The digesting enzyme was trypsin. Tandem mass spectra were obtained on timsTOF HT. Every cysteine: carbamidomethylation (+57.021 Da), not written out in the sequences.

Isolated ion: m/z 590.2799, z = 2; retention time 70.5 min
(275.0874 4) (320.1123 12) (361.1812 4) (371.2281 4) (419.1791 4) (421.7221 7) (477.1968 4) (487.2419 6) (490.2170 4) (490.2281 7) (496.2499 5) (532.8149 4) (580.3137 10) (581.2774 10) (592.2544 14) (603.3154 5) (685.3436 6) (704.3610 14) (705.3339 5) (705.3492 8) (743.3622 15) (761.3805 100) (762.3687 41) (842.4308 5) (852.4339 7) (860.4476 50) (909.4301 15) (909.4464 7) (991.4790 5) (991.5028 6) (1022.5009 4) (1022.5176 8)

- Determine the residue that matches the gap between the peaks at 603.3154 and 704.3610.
  The residue mass of threonine (T) is 101.0477, which matches the gap of 101.0456.

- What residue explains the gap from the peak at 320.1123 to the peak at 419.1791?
  The match is valine (V): gap 99.0668, residue mass 99.0684.

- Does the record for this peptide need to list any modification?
  No, none.

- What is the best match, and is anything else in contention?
  GMMVGTLEEGR (prob. 0.99)

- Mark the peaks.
  361.1812  y(3)
490.2281  y(4)
603.3154  y(5)
704.3610  y(6)
761.3805  y(7)
860.4476  y(8)
991.4790  y(9)
496.2499  y(9)++
320.1123  b(3)
419.1791  b(4)
743.3622  y(7)-H2O
842.4308  y(8)-H2O
421.7221  y(8)-H2O++
487.2419  y(9)-H2O++
581.2774  p-H2O++
371.2281  int. VGTL

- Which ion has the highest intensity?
  m/z 761.3805 is assigned as y(7), that is, the last 7 residues (GTLEEGR), charge 1+.

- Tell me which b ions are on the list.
  b3 and b4.

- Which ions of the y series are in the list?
  y3, y4, y5, y6, y7, y8 and y9.